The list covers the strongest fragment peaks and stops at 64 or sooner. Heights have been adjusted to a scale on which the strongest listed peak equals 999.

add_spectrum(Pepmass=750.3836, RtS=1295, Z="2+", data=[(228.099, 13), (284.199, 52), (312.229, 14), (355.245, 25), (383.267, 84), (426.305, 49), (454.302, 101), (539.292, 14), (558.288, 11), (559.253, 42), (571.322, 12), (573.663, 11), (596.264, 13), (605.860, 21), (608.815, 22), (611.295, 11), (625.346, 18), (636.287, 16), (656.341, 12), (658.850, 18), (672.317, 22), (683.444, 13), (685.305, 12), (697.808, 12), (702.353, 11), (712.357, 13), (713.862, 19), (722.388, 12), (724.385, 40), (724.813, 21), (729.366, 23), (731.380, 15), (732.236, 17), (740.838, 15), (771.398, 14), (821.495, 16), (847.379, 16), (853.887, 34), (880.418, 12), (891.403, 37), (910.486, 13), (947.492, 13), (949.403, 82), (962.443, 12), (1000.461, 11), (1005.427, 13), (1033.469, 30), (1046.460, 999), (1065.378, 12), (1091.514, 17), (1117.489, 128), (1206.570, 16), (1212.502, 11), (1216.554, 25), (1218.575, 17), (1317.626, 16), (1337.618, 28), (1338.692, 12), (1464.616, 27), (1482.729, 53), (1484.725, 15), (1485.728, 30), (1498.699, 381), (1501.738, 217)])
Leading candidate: AIVVAPPSENESMR
Est. probability: 90%
Mods: none; Elemental formula: C63H106N18O22S; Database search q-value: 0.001; Stretches of unproven order: A1-V3, P7-E9, N10-R14
Annotated peaks: y5 = 636.287, y8 = 949.403, y9 = 1046.460, y10 = 1117.489, y10++ = 559.253, y11 = 1216.554, b3 = 284.199, b4 = 383.267, b5 = 454.302, internal IVV = 312.229

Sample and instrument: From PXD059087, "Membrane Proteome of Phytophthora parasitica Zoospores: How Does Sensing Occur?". This sample is of Phytophthora nicotianae origin. Experimental condition: material: zoospore cell body membrane fraction; time: zoospore stage; medium: V8 liquid medium, then 2% water agar for 7 days, zoospores released in water; extract: membrane-enriched (Mem-PER), SDS-PAGE gel band in-gel tryptic digest. The digesting enzyme was trypsin. MS/MS acquired on timsTOF Pro.